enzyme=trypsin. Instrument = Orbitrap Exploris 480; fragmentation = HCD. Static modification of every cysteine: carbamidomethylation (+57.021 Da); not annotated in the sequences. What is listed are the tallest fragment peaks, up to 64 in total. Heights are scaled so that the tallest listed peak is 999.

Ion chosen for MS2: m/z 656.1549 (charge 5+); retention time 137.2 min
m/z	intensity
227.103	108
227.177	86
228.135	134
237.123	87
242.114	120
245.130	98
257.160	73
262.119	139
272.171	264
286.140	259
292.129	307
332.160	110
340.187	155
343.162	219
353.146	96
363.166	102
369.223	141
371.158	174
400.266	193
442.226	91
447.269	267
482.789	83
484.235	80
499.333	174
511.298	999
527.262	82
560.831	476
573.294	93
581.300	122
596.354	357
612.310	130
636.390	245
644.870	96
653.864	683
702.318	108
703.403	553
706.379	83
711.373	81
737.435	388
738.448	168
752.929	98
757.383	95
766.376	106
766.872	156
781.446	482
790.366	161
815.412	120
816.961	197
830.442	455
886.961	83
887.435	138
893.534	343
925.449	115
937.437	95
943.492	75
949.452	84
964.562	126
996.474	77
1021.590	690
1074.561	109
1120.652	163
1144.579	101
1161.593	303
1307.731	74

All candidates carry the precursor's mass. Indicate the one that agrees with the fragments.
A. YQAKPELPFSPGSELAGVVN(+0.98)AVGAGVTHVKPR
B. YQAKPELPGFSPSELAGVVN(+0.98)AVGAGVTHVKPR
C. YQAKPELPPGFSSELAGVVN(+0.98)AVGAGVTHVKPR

A - YQAKPELPFSPGSELAGVVN(+0.98)AVGAGVTHVKPR.

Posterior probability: 98%
Peak labels: 227.103 is PE internal, 228.135 is AGV internal, 242.114 is SPG internal, 245.130 is PF internal, 272.171 is y2+, 286.140 is VN(+0.98)A internal, 292.129 is b2+, 332.160 is PFS internal, 340.187 is PEL internal, 343.162 is N(+0.98)AVG internal, 363.166 is b3+, 369.223 is y6++, 371.158 is PGSE internal, 400.266 is y3+, 447.269 is y8++, 482.789 is y9++, 499.333 is y4+, 511.298 is y10++, 560.831 is y11++, 581.300 is b10++, 596.354 is y12++, 636.390 is y5+, 644.870 is y13-H2O++, 653.864 is y13++, 703.403 is y14++, 737.435 is y6+, 752.929 is y15++, 766.376 is b14++, 766.872 is b14++ iso1, 781.446 is y16++, 816.961 is y17++, 830.442 is b7+, 886.961 is b17++, 893.534 is y8+, 964.562 is y9+, 1021.590 is y10+, 1074.561 is b9+, 1120.652 is y11+, 1144.579 is b10-NH3+, 1161.593 is b10+